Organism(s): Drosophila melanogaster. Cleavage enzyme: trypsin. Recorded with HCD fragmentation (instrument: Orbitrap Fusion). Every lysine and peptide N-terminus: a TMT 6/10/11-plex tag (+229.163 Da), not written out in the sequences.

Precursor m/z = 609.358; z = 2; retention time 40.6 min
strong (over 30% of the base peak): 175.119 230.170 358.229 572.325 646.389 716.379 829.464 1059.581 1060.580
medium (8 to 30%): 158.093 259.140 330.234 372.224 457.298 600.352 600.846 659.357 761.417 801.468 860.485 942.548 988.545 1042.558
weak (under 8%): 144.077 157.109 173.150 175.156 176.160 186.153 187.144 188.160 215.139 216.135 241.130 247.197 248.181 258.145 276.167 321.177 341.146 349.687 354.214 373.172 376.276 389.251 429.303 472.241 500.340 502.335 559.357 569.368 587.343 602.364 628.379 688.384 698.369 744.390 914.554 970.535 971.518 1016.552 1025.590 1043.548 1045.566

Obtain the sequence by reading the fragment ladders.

For the precursor at m/z 609.358 in charge state 2+, the neutral mass is 1216.701 Da.

y series read C-terminus first; origin at water plus a proton (19.018):
y1 175.119: +156.101 = R
y2 276.167: +101.048 = T
y3 389.251: +113.084 = L/I
y4 502.335: +113.084 = L/I
y5 559.357: +57.022 = G
y6 646.389: +87.032 = S
y7 761.417: +115.028 = D
y8 860.485: +99.068 = V
From the last y ion to the whole peptide (MH+): 357.22 = Q with the terminal +229.16

b series, read from the N-terminus, starting from a proton (1.007):
b1 358.229: +357.222 = Q with the terminal +229.16
b2 457.298: +99.069 = V
b3 572.325: +115.027 = D
b4 659.357: +87.032 = S
b5 716.379: +57.022 = G
b6 829.464: +113.085 = L/I
b7 942.548: +113.084 = L/I
From the final b ion to the whole peptide (MH+ minus water): 257.15 = a mass that would fit R + T

Sequence matched: QVDSGILTR (theoretical mass 1216.698 Da). Caveat: nothing in these steps tells L from I.

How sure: almost certain, 99%
Ions assigned:
157.109: y1-H2O
158.093: y1-NH3
175.119: y1
187.144: int. LT-CO
215.139: int. LT
230.170: whole tag
258.145: int. SGI
259.140: y2-NH3
276.167: y2
330.234: a1
358.229: b1
372.224: y3-NH3
373.172: int. DSGI
389.251: y3
429.303: a2
457.298: b2
502.335: y4
559.357: y5
572.325: b3
600.352: precursor-H2O(2+)
600.846: precursor-NH3(2+)
628.379: y6-H2O
646.389: y6
659.357: b4
688.384: a5
698.369: b5-H2O
716.379: b5
744.390: y7-NH3
761.417: y7
801.468: a6
829.464: b6
860.485: y8
914.554: a7
942.548: b7
1025.590: b8-H2O